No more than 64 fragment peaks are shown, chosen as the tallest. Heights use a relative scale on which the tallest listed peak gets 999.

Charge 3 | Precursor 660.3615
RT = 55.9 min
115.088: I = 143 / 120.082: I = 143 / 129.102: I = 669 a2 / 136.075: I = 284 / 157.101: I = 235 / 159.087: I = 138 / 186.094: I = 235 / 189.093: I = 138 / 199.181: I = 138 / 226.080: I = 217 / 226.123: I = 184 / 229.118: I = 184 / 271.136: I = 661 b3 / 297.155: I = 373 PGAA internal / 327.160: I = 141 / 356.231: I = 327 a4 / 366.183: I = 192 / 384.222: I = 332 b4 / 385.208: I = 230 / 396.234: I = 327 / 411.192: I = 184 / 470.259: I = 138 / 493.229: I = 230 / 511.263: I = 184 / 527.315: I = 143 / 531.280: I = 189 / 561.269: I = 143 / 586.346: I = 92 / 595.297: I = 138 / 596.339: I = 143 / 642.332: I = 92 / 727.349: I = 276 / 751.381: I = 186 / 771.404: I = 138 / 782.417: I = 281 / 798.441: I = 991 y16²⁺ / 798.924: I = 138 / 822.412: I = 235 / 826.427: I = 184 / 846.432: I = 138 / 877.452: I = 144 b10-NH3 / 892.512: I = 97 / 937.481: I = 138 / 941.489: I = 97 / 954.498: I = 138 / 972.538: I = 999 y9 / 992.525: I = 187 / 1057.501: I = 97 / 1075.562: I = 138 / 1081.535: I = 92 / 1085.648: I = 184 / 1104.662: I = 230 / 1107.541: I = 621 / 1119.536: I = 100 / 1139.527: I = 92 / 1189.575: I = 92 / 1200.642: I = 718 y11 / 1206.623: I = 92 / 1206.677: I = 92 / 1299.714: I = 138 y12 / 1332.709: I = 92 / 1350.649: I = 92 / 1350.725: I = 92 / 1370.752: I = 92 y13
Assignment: GVNLPGAAVDLPAVSEKDVK
Match probability: 0.90
PTMs: none; Monoisotopic mass: 1978.0735 Da; Explained intensity: 38%; Observed mass: 1978.063 Da; Order taken from the database: G1-N3, P5-A7, D10-L11, P12-K20

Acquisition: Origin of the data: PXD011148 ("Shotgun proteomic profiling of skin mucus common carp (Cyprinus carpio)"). The sample was sourced from Cyprinus carpio. Recorded for this sample: material: skin mucus; treatment: Ichthyophthirius multifiliis exposure by cohabitation; time: 1 day post-exposure; group: exposed 1 day. Enzymatic digestion was performed using trypsin. Mass spectrometer: TripleTOF 5600.